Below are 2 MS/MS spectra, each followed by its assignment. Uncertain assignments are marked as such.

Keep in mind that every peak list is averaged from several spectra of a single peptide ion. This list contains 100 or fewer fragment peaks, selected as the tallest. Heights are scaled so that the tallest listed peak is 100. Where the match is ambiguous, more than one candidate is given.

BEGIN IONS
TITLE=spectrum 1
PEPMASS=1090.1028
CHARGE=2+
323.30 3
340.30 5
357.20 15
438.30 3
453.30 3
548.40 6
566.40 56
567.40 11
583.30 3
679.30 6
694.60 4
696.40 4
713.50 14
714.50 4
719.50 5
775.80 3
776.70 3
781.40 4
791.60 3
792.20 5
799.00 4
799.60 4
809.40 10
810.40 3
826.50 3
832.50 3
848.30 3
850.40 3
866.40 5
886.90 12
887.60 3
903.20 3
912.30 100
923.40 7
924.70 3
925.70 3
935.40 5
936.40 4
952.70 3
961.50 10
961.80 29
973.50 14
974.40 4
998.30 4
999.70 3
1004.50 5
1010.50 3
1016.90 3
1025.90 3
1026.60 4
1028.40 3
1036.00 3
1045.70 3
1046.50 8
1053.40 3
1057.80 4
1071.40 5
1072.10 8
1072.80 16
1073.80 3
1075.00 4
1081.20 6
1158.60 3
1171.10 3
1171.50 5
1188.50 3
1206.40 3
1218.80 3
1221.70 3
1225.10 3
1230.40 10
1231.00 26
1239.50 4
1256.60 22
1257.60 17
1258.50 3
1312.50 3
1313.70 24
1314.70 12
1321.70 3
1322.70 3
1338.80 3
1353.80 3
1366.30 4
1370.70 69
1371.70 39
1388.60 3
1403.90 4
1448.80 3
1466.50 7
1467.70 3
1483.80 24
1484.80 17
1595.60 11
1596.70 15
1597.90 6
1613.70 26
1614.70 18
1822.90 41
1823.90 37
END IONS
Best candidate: C(+57.02)PVPELLGGPSVFIFPPKPK
Probability correct: 99%
Peaks accounted for:
mz,ion
566.40,y5
713.50,y6 +F
826.50,y7 +I
973.50,y8 +F
1072.80,y9 +V
1256.60,y11 +PS
1313.70,y12 +G
1370.70,y13 +G
1483.80,y14 +L
1596.70,y15 +L
1822.90,y17 +PE
912.30,y17++
961.80,y18++ +V
357.20,b3 +C(+57.02)PV
583.30,b5 +PE
809.40,b7 +LL
866.40,b8 +G
923.40,b9 +G
1613.70,b15
848.30,b8-H2O
1188.50,b12-H2O
1448.80,b14-H2O
1595.60,b15-H2O
781.40,a7
567.40,y5 M+1
714.50,y6 M+1
810.40,b7 M+1
974.40,y8 M+1
1073.80,y9 M+1
1257.60,y11 M+1
1314.70,y12 M+1
1371.70,y13 M+1
1484.80,y14 M+1
1614.70,b15 M+1
1823.90,y17 M+1

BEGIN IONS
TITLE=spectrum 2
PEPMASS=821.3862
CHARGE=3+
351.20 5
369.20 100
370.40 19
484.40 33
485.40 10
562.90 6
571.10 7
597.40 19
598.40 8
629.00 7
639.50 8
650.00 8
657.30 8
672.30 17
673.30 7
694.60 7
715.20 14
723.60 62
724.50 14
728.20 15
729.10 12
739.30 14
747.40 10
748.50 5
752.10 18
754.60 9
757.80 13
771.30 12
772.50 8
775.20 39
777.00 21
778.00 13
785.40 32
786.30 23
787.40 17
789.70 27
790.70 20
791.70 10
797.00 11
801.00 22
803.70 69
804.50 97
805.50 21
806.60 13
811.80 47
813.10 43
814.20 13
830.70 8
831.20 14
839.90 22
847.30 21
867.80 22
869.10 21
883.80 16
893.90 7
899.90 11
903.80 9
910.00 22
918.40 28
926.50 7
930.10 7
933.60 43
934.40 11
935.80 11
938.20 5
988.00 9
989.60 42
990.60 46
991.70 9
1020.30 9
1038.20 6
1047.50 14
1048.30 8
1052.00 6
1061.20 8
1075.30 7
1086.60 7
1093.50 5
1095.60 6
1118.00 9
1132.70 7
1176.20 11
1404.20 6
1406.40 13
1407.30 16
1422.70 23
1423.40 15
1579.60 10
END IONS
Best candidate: FMEYEM(+15.99)DLTFVGVVGMLDPPR
Probability correct: 60%
Lower-ranked matches: FM(+15.99)EYEMDLTFVGVVGMLDPPR, 30%
Localization is not certain.
Peaks accounted for (first sequence):
mz,ion
369.20,y3 +PPR
484.40,y4 +D
597.40,y5 +L
785.40,y7 +GM
694.60,y13++
571.10,b4
847.30,b6 +EM(+15.99)
1075.30,b8 +DL
1422.70,b11 +TFV
789.70,b13++ +GV
867.80,b15++ +VG
933.60,b16++ +M
1047.50,b18++ +LD
351.20,y3-H2O
672.30,a5
370.40,y3 M+1
485.40,y4 M+1
598.40,y5 M+1

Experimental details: Sample from Rattus norvegicus. Note that fragmentation was by CID. Fragment tolerance: 0.5 m/z.